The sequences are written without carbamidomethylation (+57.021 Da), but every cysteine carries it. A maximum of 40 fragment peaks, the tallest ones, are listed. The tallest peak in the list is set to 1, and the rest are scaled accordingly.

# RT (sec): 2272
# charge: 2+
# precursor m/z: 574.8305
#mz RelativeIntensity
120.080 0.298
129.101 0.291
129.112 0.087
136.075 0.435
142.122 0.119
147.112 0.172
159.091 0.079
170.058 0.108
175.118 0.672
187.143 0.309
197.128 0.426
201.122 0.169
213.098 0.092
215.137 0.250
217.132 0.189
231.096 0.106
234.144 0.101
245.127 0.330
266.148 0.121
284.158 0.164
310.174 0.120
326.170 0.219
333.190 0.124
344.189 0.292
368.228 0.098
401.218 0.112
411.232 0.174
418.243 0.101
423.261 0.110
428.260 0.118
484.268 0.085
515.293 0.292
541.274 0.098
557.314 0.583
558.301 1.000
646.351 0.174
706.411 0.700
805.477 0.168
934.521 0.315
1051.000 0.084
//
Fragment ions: 147.112 y1 +K, 310.174 y2 +Y, 423.261 y3 +I, 706.411 y6 +PSV, 805.477 y7 +V, 934.521 y8 +E, 215.137 b2 +LT, 129.101 y1-H2O, 197.128 b2-H2O, 326.170 b3-H2O, 187.143 a2, 266.148 VPS-H2O internal, 284.158 VPS internal, 136.075 Imm-Y
Plausible peptides:
1. LTEVPSVIYK: very high
Modified residues: none
Formula: C54H89N11O16
Theoretical neutral mass: 1147.6489 Da
Matched intensity: 40%
Cleavages seen: 6 of 9
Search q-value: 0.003
Order not shown by the fragments: L1-T2, P5-V7

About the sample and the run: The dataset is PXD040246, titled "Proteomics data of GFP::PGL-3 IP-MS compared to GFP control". The sample was taken from Caenorhabditis elegans. Experimental condition: material: embryos; treatment: heat stress (26 °C); extract: GFP-Trap immunoprecipitation. Enzyme: trypsin. These are HCD spectra acquired on Orbitrap Exploris 480.